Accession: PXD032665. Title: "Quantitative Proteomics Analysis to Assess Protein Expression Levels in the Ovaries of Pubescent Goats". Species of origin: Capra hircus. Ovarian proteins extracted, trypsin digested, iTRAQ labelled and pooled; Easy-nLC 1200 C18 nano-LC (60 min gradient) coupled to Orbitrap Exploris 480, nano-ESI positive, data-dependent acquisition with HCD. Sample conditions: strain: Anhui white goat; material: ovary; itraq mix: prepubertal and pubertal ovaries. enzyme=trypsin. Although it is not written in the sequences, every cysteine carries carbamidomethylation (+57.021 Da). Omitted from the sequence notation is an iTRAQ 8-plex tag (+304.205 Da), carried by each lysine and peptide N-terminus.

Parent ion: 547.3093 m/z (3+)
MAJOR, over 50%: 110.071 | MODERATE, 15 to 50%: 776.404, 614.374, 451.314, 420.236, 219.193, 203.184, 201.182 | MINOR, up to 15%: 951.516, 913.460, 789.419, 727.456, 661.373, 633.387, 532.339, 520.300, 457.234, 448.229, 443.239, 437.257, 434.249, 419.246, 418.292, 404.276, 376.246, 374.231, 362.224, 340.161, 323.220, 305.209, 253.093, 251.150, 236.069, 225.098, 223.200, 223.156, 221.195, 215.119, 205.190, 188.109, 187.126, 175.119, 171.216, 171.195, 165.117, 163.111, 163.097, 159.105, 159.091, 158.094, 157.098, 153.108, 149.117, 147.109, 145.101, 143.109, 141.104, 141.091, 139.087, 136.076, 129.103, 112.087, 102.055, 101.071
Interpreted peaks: 451.314 y1 +K, 614.374 y2 +Y, 727.456 y3 +I, 420.236 b1 +D, 661.373 b3 +QL, 776.404 b4 +D, 913.460 b5 +H, 457.234 b5 2+, 448.229 b5-H2O 2+, 520.300 a2, 633.387 a3, 223.156 int. HI-CO, 225.098 int. DH-CO, 251.150 int. HI, 253.093 int. DH, 101.071 immonium Q, 110.071 immonium H, 136.076 immonium Y, 305.209 tag ion
Peptide candidates:
#1 DQLDHIYK (98%)
Modified residues: only the fixed ones
Precursor mass error: -7.9 ppm
Intensity explained: 50%
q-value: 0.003
Neutral mass: 1638.906 Da